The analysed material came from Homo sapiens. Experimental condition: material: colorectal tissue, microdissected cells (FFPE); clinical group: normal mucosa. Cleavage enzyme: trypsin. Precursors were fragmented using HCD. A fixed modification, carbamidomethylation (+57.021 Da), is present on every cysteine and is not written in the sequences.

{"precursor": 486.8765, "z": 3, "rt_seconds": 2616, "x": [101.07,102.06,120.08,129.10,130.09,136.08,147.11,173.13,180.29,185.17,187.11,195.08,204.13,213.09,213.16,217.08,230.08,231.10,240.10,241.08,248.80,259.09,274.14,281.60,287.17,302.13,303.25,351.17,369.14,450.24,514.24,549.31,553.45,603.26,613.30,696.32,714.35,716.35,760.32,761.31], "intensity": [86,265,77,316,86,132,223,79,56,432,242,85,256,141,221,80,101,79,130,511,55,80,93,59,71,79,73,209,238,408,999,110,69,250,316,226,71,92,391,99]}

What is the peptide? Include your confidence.
1. EEQQDDTVYM[Oxidation]GK (0.99)

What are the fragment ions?
mz,ion
147.11,y1
204.13,y2
351.17,y3
514.24,y4
613.30,y5
714.35,y6
259.09,b2
129.10,y1-H2O
130.09,y1-NH3
187.11,y2-NH3
287.17,y3-CH4SO
450.24,y4-CH4SO
549.31,y5-CH4SO
241.08,b2-H2O
369.14,b3-H2O
102.06,a1
231.10,a2
217.08,int DT
101.07,imm(Q)
136.08,imm(Y)